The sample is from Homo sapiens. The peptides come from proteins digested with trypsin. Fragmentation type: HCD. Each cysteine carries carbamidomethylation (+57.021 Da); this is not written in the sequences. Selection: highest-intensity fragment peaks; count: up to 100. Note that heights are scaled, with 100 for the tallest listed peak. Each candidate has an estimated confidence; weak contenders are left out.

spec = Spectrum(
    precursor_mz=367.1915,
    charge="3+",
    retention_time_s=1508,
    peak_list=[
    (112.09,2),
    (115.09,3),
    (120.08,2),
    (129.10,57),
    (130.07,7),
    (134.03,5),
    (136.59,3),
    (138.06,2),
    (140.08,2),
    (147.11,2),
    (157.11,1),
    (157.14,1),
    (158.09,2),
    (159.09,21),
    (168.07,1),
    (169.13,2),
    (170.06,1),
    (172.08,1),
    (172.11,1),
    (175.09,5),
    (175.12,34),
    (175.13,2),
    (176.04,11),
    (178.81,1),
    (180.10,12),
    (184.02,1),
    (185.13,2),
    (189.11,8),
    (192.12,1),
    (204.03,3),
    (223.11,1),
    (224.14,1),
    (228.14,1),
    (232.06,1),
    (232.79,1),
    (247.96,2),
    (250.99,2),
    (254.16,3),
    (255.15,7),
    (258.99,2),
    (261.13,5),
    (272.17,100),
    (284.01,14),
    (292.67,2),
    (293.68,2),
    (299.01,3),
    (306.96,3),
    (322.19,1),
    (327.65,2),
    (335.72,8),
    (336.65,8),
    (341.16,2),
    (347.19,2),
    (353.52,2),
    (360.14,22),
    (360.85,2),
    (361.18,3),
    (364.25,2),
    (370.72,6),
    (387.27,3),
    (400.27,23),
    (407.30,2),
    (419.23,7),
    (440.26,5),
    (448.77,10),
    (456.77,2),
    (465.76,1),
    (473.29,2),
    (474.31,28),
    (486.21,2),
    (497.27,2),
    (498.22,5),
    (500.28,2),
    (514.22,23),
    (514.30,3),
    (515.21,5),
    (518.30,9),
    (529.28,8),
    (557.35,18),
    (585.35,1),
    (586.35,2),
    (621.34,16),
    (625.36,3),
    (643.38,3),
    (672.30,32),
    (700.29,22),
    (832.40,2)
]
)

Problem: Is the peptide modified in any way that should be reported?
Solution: Yes, modified as follows: carbamylation on the N-terminus.

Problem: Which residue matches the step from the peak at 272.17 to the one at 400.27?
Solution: gap=128.10; residue=lysine (K); residue mass=128.09

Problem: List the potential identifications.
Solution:
#1 [Carbamyl]-CRPGWKPR (90%)

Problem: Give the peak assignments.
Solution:
  175.12 y1
  272.17 y2
  136.59 y2(2+)
  400.27 y3
  586.35 y4
  293.68 y4(2+)
  643.38 y5
  322.19 y5(2+)
  370.72 y6(2+)
  448.77 y7(2+)
  514.22 b4
  700.29 b5
  157.11 y1-H2O
  158.09 y1-NH3
  254.16 y2-H2O
  255.15 y2-NH3
  192.12 y3-NH3(2+)
  440.26 y7-NH3(2+)
  361.18 p-H2O(3+)
  341.16 int(PGW)
  497.27 int(RPGW)
  112.09 imm. R-NH3
  159.09 imm. W

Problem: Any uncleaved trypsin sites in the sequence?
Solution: Missed sites: 0.

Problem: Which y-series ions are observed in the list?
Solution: y1, y2, y3, y4, y5, y6 and y7.

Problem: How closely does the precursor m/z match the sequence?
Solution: Calculated m/z 367.1908 implies an error of +2.0 ppm.